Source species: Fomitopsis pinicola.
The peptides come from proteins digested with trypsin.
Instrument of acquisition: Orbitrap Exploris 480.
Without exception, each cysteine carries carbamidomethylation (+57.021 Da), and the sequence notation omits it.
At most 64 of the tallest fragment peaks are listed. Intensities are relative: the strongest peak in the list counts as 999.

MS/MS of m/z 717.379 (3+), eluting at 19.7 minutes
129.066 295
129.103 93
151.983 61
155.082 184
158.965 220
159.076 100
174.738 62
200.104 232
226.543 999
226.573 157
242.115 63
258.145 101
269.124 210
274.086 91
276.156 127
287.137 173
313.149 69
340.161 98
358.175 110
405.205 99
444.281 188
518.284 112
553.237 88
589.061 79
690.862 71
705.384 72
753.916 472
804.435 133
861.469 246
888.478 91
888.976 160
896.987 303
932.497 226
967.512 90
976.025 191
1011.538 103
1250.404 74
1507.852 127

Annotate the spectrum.
- 129.066: b2
- 129.103: y1-H2O
- 159.076: int AS
- 200.104: b3
- 258.145: y2-H2O
- 269.124: b4-H2O
- 276.156: y2
- 287.137: b4
- 313.149: int NTP
- 340.161: b5-H2O
- 358.175: b5
- 405.205: y3
- 518.284: y4
- 705.384: y12(2+)
- 753.916: y13(2+)
- 804.435: y14(2+)
- 861.469: y15(2+)
- 888.478: y16-NH3(2+)
- 888.976: y16-NH3(2+) isotope
- 896.987: y16(2+)
- 932.497: y17(2+)
- 967.512: y18-NH3(2+)
- 976.025: y18(2+)
- 1011.538: y19(2+)

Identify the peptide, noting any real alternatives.
GAASAANTPPQRKPDAVLEEK 0.99

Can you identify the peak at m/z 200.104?
mz=200.104; ion=b3; description=the first 3 residues (GAA), charge 1+

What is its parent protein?
Ketoreductase domain-containing protein (FOMPIDRAFT_67625, S8G615, Fomitopsis schrenkii), residues 736 to 756.